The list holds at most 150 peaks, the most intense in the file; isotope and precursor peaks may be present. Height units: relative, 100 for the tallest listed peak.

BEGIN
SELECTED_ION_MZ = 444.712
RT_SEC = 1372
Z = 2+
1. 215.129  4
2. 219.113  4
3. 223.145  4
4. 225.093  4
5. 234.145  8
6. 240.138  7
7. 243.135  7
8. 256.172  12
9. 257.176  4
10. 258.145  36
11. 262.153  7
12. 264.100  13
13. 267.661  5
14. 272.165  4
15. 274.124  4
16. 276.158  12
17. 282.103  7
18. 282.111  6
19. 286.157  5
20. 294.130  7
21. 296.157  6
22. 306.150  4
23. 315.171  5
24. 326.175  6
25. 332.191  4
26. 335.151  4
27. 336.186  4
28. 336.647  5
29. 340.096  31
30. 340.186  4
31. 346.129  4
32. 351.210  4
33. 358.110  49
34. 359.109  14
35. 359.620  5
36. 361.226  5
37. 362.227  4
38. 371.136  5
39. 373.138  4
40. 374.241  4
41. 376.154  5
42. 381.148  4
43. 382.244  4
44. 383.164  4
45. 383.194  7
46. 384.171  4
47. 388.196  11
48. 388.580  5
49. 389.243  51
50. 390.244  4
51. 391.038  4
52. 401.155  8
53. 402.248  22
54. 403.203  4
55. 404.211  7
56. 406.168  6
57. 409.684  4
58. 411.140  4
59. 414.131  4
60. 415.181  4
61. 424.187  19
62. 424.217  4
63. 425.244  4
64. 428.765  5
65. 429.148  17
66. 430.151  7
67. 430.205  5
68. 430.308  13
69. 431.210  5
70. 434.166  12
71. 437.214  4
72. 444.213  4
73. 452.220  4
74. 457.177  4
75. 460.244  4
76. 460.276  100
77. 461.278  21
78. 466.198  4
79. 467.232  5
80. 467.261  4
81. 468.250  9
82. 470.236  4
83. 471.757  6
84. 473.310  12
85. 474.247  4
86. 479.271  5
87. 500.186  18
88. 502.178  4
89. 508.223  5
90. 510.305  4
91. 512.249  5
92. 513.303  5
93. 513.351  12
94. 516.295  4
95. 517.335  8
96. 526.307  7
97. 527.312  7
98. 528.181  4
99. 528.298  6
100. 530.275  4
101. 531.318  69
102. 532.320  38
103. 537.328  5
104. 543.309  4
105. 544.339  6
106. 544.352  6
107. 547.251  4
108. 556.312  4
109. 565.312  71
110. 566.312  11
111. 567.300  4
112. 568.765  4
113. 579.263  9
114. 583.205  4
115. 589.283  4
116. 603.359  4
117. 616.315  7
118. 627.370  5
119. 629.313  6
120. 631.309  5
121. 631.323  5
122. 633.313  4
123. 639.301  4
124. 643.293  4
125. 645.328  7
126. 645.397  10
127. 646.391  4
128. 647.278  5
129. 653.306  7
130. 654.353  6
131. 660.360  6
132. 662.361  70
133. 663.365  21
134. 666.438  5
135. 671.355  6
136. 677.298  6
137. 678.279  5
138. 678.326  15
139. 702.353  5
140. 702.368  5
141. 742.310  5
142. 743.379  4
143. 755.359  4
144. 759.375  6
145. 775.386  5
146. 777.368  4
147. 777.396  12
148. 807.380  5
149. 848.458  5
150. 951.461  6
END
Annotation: 276.158 [y2 +EK], 389.243 [y3 +L], 460.276 [y4 +A], 531.318 [y5 +A], 662.361 [y6 +M], 777.396 [y7 +D], 358.110 [b3 +[Glu->pyro-Glu]-EDM], 429.148 [b4 +A], 500.186 [b5 +A], 742.310 [b7 +LE], 258.145 [y2-H2O], 513.303 [y5-H2O], 645.328 [y6-NH3], 759.375 [y7-H2O], 340.096 [b3-H2O], 411.140 [b4-H2O], 401.155 [a4], 243.135 [int. LE], 274.124 [int. MAA], 390.244 [y3 isotope], 430.151 [b4 isotope], 461.278 [y4 isotope], 532.320 [y5 isotope], 663.365 [y6 isotope]
Best hit: [Glu->pyro-Glu]-EDMAALEK, 0.75 / something unlisted, 0.25
Precursor neutral mass: 887.409 Da

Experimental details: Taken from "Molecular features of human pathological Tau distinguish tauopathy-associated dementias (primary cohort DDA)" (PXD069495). Organism: Homo sapiens. Enzymatic digestion was performed using trypsin. Spectra from timsTOF Pro.